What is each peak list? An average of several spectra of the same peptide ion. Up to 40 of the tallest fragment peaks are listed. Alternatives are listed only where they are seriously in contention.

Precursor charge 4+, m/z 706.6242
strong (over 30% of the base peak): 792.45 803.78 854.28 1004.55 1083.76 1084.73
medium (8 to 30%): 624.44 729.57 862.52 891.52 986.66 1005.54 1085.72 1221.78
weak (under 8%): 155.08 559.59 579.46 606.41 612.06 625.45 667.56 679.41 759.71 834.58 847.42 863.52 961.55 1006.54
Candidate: RFEEDNVNITANSLHPGSIITNLLR
Assignment confidence: probable, 90%
Modified residues: none; Formula: C122H199N37O40; Calculated monoisotopic mass: 2822.4675 Da; Share of listed intensity explained: 72%
Marked peaks:
1083.76 y10+
854.28 y16++
1084.73 y10+ iso1
1004.55 b8+
803.78 y15++
1005.54 b8+ iso1
986.66 y9+
729.57 y6+
559.59 b9++
667.56 y12++

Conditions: Source organism: Zea mays. The data were collected using HCD fragmentation. Fragment masses are of low resolution, good to about 0.5 m/z.